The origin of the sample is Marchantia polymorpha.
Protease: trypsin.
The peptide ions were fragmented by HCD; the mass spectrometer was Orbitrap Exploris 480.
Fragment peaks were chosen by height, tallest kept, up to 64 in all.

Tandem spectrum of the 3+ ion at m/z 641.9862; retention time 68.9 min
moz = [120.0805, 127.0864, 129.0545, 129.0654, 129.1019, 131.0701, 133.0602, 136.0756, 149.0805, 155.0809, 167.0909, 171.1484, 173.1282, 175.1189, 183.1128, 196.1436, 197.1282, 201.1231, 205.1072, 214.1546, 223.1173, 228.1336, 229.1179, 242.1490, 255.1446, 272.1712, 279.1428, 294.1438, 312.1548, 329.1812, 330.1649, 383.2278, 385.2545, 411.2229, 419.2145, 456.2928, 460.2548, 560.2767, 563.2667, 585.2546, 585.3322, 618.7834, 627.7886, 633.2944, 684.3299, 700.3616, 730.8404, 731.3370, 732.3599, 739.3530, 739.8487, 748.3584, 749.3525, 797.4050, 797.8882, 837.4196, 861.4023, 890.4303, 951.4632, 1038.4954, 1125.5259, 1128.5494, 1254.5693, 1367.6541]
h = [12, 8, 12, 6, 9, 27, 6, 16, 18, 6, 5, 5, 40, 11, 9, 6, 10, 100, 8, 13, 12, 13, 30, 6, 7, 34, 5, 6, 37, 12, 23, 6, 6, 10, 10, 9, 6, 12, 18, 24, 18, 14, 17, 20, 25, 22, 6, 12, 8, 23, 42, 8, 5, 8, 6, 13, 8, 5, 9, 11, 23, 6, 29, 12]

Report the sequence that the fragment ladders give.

The precursor ion (m/z 641.9862, charge 3+) has a neutral mass of 1922.937 Da.

y ions: C-terminus first, starting mass water plus a proton (19.018):
y1 175.1189: +156.1011 = R
y2 272.1712: +97.0523 = P
y3 385.2545: +113.0833 = L/I
y4 456.2928: +71.0383 = A
y5 585.3322: +129.0394 = E
y6 700.3616: +115.0294 = D
y7 837.4196: +137.0580 = H
y8 951.4632: +114.0436 = N
y9 1038.4954: +87.0322 = S
y10 1125.5259: +87.0305 = S
y11 1254.5693: +129.0434 = E
y12 1367.6541: +113.0848 = L/I
Going from the last y ion to the whole peptide (MH+): 556.29 = unidentified residues

Reading from the N-terminal end, the b series starts at a proton (1.007):
b2 229.1179: +228.1106 = possibly D + L/I, or E + V, or M + P
b3 330.1649: +101.0470 = T

b 330.1649 plus y 1367.6541 differs from the neutral mass plus two protons by 227.13 = possibly A + R, or L/I + N, or Q + V

Partial sequence: [228.1106]T[227.13]LESSNHDEALPR. L = Leu or Ile.

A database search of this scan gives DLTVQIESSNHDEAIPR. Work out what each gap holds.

228.1106 = DL (calculated 228.111)
227.13 = VQ (calculated 227.127)
The peptide's calculated mass is 1922.933 Da.

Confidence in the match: firm, 99%
What each peak is:
m/z 175.1189: y1
m/z 201.1231: a2
m/z 214.1546: int. QI-CO
m/z 228.1336: int. VQ
m/z 229.1179: b2
m/z 242.1490: int. QI
m/z 255.1446: y2-NH3
m/z 272.1712: y2
m/z 312.1548: b3-H2O
m/z 329.1812: int. TVQ
m/z 330.1649: b3
m/z 385.2545: y3
m/z 411.2229: b4-H2O
m/z 419.2145: y7^2+
m/z 456.2928: y4
m/z 563.2667: y10^2+
m/z 585.3322: y5
m/z 618.7834: y11-H2O^2+
m/z 627.7886: y11^2+
m/z 684.3299: y12^2+
m/z 700.3616: y6
m/z 739.3530: y13-H2O^2+
m/z 739.8487: y13-NH3^2+
m/z 748.3584: y13^2+
m/z 797.8882: y14^2+
m/z 837.4196: y7
m/z 951.4632: y8
m/z 1038.4954: y9
m/z 1125.5259: y10
m/z 1254.5693: y11
m/z 1367.6541: y12